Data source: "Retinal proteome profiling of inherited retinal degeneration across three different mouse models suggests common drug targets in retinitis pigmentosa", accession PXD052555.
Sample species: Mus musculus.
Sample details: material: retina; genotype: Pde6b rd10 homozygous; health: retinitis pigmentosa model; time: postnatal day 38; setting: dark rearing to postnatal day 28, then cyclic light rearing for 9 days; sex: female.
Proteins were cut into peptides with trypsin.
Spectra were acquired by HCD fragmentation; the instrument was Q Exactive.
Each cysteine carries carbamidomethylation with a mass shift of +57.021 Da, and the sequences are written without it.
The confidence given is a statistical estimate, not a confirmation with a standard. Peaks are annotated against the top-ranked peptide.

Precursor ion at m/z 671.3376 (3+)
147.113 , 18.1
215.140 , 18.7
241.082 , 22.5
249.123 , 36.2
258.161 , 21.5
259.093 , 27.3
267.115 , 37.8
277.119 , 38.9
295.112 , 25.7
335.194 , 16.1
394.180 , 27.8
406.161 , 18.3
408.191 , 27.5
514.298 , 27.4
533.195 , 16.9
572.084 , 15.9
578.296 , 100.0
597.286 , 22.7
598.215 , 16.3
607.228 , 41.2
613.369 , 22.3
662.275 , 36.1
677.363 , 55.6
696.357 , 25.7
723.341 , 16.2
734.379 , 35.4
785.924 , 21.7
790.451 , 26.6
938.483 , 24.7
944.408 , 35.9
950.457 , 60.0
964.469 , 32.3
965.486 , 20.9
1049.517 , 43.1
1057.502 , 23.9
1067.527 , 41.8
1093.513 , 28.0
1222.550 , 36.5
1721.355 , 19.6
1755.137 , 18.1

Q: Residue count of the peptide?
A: 17 residues in total.

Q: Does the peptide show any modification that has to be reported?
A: Yes, specifically oxidation on M15.

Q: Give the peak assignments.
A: {"147.11": "y1", "408.19": "y3", "578.30": "y5", "677.36": "y6", "790.45": "y7", "696.36": "y12^2", "734.38": "b6", "964.47": "b8", "1093.51": "b9", "1222.55": "b10", "514.30": "y5-CH4SO", "613.37": "y6-CH4SO"}

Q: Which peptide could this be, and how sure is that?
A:
* FRSETITEEELVGLM[Oxidation]NK [near certain, 99%]
Further peaks fit a co-eluting peptide: M[Oxidation]FVGGLSWDTSK, 2+, precursor 672.32. Ions: b2 295.11, y3 335.19, b3 394.18, y9 950.46, y10 1049.52